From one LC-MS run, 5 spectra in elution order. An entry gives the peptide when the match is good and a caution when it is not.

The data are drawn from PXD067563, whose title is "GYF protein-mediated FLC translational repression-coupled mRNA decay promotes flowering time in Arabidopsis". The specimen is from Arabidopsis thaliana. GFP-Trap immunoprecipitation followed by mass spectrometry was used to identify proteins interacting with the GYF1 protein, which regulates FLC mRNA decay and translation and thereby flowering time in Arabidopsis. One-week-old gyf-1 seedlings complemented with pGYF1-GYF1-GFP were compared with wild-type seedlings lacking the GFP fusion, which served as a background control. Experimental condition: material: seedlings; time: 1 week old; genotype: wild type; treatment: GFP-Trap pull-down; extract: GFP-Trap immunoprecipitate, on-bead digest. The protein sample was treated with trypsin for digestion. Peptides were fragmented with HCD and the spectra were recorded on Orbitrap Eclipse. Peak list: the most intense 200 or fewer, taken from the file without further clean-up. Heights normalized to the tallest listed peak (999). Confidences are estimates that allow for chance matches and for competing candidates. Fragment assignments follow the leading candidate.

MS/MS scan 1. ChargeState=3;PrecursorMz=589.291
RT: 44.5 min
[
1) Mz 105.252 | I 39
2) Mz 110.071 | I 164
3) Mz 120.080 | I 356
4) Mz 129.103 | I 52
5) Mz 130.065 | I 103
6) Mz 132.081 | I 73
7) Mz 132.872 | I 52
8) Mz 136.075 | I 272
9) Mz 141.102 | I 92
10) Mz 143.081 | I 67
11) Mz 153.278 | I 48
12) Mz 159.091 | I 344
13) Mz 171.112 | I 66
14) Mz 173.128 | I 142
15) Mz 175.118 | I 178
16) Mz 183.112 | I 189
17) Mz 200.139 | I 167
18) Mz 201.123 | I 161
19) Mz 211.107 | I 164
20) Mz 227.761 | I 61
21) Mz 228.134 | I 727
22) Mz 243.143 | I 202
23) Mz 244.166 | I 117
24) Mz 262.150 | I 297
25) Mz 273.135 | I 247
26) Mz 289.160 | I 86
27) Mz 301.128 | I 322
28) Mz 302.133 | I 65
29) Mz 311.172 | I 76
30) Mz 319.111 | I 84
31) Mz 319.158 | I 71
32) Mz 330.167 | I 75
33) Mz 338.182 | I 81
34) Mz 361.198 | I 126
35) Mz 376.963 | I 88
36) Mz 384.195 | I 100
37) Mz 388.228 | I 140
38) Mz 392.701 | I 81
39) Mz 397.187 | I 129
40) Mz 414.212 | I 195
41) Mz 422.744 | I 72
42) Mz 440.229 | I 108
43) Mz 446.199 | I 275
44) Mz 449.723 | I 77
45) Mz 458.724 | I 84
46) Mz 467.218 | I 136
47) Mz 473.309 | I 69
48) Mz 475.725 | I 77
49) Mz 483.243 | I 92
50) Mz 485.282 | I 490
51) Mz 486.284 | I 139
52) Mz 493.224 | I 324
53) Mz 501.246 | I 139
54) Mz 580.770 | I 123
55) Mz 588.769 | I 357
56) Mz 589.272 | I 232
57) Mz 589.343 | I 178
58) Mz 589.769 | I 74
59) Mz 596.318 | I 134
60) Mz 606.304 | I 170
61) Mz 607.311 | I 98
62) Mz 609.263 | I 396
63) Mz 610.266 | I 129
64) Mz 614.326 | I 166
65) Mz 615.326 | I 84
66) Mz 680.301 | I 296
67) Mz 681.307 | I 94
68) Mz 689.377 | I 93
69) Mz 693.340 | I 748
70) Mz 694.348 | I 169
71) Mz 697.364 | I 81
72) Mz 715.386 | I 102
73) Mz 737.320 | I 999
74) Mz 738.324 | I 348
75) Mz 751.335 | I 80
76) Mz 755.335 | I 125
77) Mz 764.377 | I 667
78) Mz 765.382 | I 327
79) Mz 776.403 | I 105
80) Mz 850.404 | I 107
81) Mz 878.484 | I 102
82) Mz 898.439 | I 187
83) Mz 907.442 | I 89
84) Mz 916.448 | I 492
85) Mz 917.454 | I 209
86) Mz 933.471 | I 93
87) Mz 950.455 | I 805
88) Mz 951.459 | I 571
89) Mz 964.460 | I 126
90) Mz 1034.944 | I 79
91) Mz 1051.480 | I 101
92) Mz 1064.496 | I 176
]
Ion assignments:
mz,ion
175.118,y1
262.150,y2
446.199,y4
609.263,y5
680.301,y6
737.320,y7
850.404,y8
907.442,y9
964.460,y10
1051.480,y11
301.128,b2
414.212,b3
501.246,b4
614.326,b5
715.386,b6
916.448,b9
458.724,b9 2+
483.243,b4-H2O
596.318,b5-H2O
697.364,b6-H2O
392.701,b7-H2O 2+
898.439,b9-H2O
449.723,b9-H2O 2+
273.135,a2
228.134,internal GGL
110.071,Imm-H
136.075,Imm-Y
302.133,b2 13C
610.266,y5 13C
615.326,b5 13C
681.307,y6 13C
738.324,y7 13C
917.454,b9 13C
First choice: HYLSLTSGGLGAYSD(-h2o)SR
Match confidence: 50%
Could also be: HYLSLTSGGLGAYS(-h2o)DSR, probability 35%
Same sequence; the site is what is uncertain.
Precursor neutral mass: 1764.851 Da

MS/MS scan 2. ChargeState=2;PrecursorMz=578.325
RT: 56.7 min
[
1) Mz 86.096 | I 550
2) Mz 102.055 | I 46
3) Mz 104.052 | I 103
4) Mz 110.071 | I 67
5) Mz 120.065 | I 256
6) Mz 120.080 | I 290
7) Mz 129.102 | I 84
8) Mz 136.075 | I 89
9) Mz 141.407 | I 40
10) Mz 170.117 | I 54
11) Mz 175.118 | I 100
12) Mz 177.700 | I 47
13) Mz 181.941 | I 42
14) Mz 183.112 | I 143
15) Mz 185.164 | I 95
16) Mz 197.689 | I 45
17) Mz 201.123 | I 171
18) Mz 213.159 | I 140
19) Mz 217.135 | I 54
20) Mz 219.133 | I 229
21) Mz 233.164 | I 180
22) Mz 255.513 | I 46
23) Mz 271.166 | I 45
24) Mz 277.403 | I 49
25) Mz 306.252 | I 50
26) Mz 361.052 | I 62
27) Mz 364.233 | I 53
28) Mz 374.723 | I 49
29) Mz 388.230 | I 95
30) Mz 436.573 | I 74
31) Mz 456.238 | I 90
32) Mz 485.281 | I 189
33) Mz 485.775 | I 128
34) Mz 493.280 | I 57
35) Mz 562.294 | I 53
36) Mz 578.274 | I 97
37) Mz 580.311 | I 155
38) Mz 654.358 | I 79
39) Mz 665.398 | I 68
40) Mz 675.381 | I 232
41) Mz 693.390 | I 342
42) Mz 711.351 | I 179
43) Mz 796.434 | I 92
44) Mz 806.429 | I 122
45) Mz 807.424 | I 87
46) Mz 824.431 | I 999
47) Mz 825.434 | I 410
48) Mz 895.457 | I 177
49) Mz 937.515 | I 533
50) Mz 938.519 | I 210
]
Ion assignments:
mz,ion
120.065,y1
219.133,y2
364.233,b3
493.280,b4
580.311,b5
693.390,b6
824.431,b7
937.515,b8
102.055,y1-H2O
201.123,y2-H2O
456.238,y8-H2O 2+
562.294,b5-H2O
675.381,b6-H2O
665.398,a6
796.434,a7
185.164,internal LV-CO
213.159,internal LV
86.096,Imm-L/I
104.052,Imm-M
110.071,Imm-H
825.434,b7 13C
938.519,b8 13C
First choice: LLHESLMLVT
Match confidence: 99%
Could also be: nothing close
Theoretical neutral mass: 1154.6369 Da | Precursor neutral mass: 1154.635 Da

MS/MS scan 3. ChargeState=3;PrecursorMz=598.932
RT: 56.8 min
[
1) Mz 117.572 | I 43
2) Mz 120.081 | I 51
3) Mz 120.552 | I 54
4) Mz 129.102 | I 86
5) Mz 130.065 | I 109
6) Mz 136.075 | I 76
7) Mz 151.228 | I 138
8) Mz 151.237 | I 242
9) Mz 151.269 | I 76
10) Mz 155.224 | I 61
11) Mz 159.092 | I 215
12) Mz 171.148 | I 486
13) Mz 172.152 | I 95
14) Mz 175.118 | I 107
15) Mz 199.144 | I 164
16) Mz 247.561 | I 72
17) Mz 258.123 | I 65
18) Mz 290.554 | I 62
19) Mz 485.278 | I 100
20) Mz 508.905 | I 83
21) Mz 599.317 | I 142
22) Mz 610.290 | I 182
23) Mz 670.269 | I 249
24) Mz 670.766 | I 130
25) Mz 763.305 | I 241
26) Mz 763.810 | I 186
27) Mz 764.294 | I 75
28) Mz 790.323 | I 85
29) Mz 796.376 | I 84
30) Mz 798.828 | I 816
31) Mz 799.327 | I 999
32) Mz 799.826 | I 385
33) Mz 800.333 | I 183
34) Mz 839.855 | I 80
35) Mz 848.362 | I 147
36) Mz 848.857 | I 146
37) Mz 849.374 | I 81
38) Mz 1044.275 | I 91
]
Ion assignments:
mz,ion
175.118,y1
610.290,y5
796.376,y6
670.269,y10 2+
763.305,y11 2+
798.828,y12 2+
848.362,y13 2+
199.144,b2
790.323,y12-NH3 2+
839.855,y13-NH3 2+
171.148,a2
258.123,internal AW
136.075,Imm-Y
159.092,Imm-W
172.152,a2 13C
670.766,y10 2+ 13C
763.810,y11 2+ 13C
799.327,y12 2+ 13C
799.826,y12 2+ 13C2
800.333,y12 2+ 13C3
848.857,y13 2+ 13C
First choice: VVAWYDNEWGYSQR with a sodium ion in place of a proton (+21.982 Da); the site is not settled
Match confidence: 90%
Could also be: nothing close
Precursor neutral mass: 1793.774 Da

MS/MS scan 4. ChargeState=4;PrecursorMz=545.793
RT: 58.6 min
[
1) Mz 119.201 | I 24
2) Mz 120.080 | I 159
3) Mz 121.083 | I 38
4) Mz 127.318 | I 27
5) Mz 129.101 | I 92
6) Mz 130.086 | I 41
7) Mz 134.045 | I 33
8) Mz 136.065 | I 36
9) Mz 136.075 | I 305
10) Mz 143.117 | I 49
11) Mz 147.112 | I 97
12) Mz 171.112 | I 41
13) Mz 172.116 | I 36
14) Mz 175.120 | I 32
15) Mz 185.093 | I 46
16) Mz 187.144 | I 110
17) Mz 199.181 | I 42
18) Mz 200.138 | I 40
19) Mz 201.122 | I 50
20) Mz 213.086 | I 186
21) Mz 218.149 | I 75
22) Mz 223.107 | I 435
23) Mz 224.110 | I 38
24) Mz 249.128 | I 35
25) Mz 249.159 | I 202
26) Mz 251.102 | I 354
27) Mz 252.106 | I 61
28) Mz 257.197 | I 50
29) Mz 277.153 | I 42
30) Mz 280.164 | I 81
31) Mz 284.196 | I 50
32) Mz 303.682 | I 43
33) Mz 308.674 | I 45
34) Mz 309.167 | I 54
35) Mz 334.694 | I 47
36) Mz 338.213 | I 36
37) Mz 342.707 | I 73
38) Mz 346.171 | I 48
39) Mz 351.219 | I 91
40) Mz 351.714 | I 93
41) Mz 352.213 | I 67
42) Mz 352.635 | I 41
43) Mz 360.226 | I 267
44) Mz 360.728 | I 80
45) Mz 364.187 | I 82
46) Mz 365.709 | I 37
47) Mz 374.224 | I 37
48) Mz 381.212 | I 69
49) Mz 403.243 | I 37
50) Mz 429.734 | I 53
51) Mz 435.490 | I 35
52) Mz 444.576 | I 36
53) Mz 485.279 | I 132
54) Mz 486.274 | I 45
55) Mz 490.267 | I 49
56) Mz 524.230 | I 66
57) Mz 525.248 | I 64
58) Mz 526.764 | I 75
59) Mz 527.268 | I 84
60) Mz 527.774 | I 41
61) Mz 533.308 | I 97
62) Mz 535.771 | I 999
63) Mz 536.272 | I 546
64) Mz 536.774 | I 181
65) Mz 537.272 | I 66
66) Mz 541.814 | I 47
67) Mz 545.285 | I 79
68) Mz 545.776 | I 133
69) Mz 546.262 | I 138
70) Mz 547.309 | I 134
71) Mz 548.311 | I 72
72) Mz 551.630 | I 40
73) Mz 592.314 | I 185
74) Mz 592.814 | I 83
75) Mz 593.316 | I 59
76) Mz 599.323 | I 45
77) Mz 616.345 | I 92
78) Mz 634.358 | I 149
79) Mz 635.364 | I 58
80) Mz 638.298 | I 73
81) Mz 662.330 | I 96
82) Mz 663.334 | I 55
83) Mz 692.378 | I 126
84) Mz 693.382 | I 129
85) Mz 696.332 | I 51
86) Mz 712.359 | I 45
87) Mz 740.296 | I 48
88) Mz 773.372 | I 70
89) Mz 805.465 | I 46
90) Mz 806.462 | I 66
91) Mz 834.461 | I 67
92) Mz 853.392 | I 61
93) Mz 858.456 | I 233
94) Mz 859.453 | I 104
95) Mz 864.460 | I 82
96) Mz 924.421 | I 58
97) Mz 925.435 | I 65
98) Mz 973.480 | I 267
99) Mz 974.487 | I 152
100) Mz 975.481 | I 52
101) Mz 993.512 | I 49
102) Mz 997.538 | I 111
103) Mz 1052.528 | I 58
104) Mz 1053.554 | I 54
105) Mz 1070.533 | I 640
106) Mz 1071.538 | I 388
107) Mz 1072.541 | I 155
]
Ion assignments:
mz,ion
147.112,y1
218.149,y2
662.330,y6
858.456,y8
429.734,y8 2+
973.480,y9
1070.533,y10
535.771,y10 2+
592.314,y11 2+
257.197,b2
129.101,b2 2+
533.308,b4
634.358,b5
374.224,b6 2+
834.461,b7
997.538,b8
130.086,y1-NH3
200.138,y2-H2O
201.122,y2-NH3
364.187,y7-H2O 2+
1052.528,y10-H2O
526.764,y10-H2O 2+
616.345,b5-H2O
308.674,b5-H2O 2+
309.167,b5-NH3 2+
365.709,b6-NH3 2+
490.267,b8-H2O 2+
185.093,internal PD-CO
213.086,internal PD
223.107,internal SY-CO
249.159,internal YL-CO
251.102,internal SY
277.153,internal YL
120.080,Imm-F
136.075,Imm-Y
121.083,Imm-F 13C
224.110,internal SY-CO 13C
252.106,internal SY 13C
527.268,y10-H2O 2+ 13C
527.774,y10-H2O 2+ 13C2
536.272,y10 2+ 13C
536.774,y10 2+ 13C2
537.272,y10 2+ 13C3
592.814,y11 2+ 13C
593.316,y11 2+ 13C2
635.364,b5 13C
663.334,y6 13C
859.453,y8 13C
974.487,y9 13C
1071.538,y10 13C
1072.541,y10 13C2
First choice: KKFETLSYLPDLT(-h2o)DSELAK
Match confidence: 75%
Could also be: nothing close
Precursor neutral mass: 2179.143 Da

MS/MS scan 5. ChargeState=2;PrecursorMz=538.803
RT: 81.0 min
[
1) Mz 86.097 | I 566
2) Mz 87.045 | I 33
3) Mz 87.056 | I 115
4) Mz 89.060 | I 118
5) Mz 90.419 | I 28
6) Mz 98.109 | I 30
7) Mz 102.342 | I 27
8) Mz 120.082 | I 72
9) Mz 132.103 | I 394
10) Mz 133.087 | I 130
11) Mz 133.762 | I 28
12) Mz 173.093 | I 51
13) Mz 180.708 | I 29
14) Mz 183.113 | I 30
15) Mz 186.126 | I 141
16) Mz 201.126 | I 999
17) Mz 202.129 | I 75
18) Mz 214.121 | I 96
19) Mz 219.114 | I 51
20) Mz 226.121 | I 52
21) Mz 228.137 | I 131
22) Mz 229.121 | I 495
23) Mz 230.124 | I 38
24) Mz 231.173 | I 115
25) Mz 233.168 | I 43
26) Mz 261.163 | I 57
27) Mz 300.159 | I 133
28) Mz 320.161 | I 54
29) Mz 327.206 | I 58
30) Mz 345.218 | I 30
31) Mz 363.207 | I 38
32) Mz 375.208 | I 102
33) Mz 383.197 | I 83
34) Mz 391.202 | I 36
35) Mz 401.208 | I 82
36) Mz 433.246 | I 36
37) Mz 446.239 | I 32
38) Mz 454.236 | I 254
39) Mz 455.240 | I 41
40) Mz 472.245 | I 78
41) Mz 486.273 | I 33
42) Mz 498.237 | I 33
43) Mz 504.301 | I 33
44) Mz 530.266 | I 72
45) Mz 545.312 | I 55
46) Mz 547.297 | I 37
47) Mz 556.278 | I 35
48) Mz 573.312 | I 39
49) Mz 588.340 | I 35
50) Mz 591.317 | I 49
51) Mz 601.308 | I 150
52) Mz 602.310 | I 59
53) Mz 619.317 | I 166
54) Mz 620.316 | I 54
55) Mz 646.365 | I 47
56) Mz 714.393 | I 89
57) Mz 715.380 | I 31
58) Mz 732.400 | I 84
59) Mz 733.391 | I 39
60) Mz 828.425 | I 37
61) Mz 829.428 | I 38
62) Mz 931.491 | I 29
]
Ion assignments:
mz,ion
132.103,y1
231.173,y2
345.218,y3
229.121,b2
300.159,b3
401.208,b4
472.245,b5
619.317,b6
732.400,b7
327.206,y3-H2O
588.340,y5-NH3
383.197,b4-H2O
454.236,b5-H2O
601.308,b6-H2O
714.393,b7-H2O
201.126,a2
591.317,a6
173.093,internal AT
186.126,internal NV-CO
214.121,internal NV
219.114,internal AF
228.137,internal LN
233.168,internal FL-CO
261.163,internal FL
375.208,internal FLN
391.202,internal ATAF
433.246,internal TAFL
86.097,Imm-L/I
87.056,Imm-N
120.082,Imm-F
202.129,a2 13C
230.124,b2 13C
455.240,b5-H2O 13C
602.310,b6-H2O 13C
620.316,b6 13C
First choice: DLATAFLNVL
Match confidence: 99%
Could also be: nothing close
Theoretical neutral mass: 1075.5914 Da | Precursor neutral mass: 1075.591 Da